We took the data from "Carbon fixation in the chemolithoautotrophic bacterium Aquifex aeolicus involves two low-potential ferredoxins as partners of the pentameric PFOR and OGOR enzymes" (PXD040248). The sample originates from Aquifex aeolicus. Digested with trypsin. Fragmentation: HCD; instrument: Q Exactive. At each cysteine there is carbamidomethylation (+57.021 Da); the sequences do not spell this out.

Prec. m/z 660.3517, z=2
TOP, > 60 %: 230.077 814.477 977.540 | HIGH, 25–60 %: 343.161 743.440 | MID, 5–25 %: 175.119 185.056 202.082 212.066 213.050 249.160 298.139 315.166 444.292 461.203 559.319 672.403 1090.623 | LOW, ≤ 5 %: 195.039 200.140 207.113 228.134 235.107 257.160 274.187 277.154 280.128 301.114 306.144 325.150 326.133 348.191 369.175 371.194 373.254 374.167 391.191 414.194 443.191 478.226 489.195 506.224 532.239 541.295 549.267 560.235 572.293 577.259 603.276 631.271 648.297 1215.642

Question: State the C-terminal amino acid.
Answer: Arginine, written R.

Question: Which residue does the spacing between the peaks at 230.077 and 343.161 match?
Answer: Gap: 113.084 | Match: leucine or isoleucine (L/I) | Residue mass: 113.084

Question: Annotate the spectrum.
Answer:
m/z 175.12: y1
m/z 274.19: y2
m/z 373.25: y3
m/z 444.29: y4
m/z 559.32: y5
m/z 672.40: y6
m/z 743.44: y7
m/z 814.48: y8
m/z 977.54: y9
m/z 1090.62: y10
m/z 230.08: b2
m/z 343.16: b3
m/z 506.22: b4
m/z 577.26: b5
m/z 648.30: b6
m/z 257.16: y2-NH3
m/z 212.07: b2-H2O
m/z 213.05: b2-NH3
m/z 325.15: b3-H2O
m/z 326.13: b3-NH3
m/z 489.20: b4-NH3
m/z 560.24: b5-NH3
m/z 631.27: b6-NH3
m/z 202.08: a2
m/z 315.17: a3
m/z 478.23: a4
m/z 549.27: a5
m/z 200.14: int(NL-CO)
m/z 207.11: int(YA-CO)
m/z 228.13: int(NL)
m/z 235.11: int(YA)
m/z 249.16: int(LY-CO)
m/z 277.15: int(LY)
m/z 306.14: int(YAA)
m/z 348.19: int(LYA)
m/z 371.19: int(AAID)

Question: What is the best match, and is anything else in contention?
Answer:
#1 DNLYAAIDAVVR - confident, 99%

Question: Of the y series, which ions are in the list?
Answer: y1, y2, y3, y4, y5, y6, y7, y8, y9 and y10.

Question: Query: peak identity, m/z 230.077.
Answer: At m/z 230.077: b2, corresponding to the first 2 residues (DN), charge 1+.

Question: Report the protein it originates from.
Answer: Large ribosomal subunit protein uL1 (rplA, O67759), residues 191 to 202.